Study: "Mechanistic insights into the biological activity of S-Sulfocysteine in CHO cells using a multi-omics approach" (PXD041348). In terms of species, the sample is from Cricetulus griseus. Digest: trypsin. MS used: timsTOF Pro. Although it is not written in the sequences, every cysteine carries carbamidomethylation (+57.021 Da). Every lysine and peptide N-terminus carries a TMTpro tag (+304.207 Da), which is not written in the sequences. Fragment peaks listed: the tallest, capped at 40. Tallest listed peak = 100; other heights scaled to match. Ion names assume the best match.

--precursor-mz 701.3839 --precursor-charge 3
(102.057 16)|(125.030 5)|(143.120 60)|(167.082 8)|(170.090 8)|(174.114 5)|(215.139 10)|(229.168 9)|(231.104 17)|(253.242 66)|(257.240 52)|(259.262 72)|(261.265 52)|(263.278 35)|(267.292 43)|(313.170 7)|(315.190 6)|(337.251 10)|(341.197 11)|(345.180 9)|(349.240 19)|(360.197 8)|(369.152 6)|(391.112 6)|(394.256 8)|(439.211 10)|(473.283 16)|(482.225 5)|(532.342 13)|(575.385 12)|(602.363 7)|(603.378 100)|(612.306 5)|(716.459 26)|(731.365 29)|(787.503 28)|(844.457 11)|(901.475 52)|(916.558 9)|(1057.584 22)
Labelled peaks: 360.197: y3 +ANR, 473.283: y4 +I, 731.365: y6 +EE, 844.457: y7 +L, 901.475: y8 +G, 1057.584: y10 +GV, 532.342: b3 +VAG, 603.378: b4 +A, 716.459: b5 +L, 787.503: b6 +A, 916.558: b7 +E, 575.385: a4
Best hit: VAGALAEEGVGLEEIANR (very strong)
Modified residues: only the fixed ones; Elemental formula: C84[13C]7H153N23[15N]2O31; Theoretical neutral mass: 2101.1340 Da; Matched intensity: 36%; Bonds covered: 11 of 17; Residues the ladder does not order: V1-G3, G9-V10, A16-R18